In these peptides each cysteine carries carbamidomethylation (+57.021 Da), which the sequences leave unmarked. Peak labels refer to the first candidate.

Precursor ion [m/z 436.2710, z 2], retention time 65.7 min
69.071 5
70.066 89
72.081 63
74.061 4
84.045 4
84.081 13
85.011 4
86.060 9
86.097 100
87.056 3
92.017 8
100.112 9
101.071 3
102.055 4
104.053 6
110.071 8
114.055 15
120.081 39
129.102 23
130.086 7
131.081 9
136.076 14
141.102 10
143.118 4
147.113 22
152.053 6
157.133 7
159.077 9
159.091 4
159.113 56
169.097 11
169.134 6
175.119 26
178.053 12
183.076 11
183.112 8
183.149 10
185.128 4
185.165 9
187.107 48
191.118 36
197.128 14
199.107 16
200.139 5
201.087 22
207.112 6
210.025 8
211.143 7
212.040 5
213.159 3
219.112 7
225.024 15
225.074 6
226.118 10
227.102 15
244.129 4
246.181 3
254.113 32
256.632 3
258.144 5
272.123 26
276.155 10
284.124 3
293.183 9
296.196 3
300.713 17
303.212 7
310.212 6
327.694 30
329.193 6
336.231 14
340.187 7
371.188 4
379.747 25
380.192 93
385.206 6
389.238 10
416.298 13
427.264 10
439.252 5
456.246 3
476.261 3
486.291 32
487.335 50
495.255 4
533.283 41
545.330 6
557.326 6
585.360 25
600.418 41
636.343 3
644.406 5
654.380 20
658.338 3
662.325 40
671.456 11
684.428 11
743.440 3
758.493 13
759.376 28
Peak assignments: 175.119 = y1+, 303.212 = y2+, 416.298 = y3+, 487.335 = y4+, 600.418 = y5+, 300.713 = y5++, 671.456 = y6+, 336.231 = y6++, 758.493 = y7+, 379.747 = y7++, 114.055 = b1+, 201.087 = b2+, 272.123 = b3+, 385.206 = b4+, 456.246 = b5+, 183.076 = b2-H2O+, 254.113 = b3-H2O+, 86.060 = a1+, 244.129 = a3+, 427.264 = precursor-H2O++, 84.081 = imm(K-NH3), 86.097 = imm(L/I)
Rank 1: [+42.0106]-ASALALKR [99%]
Mods: acetylation on the N-terminus
Calculated monoisotopic mass: 870.5287 Da
Error: -1.4 ppm
Matched intensity: 30%
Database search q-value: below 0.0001
Source protein: 23.6 kDa heat shock protein, mitochondrial (HSP23.6, Q96331)
Location: 2-9
Order taken from the database: none
Another precursor seems to contribute: IPEGFGPR (2+), giving 211.143 = b2+, 329.193 = y3+, 340.187 = b3+, 476.261 = y4+, 533.283 = y5+, 662.325 = y6+, 759.376 = y7+

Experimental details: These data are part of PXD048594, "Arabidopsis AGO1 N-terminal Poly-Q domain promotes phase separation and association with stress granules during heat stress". The sample was taken from Arabidopsis thaliana. Sample details: material: seedlings, GFP immunoprecipitate. Proteolysis was carried out with trypsin. Spectra were acquired on Q Exactive Plus.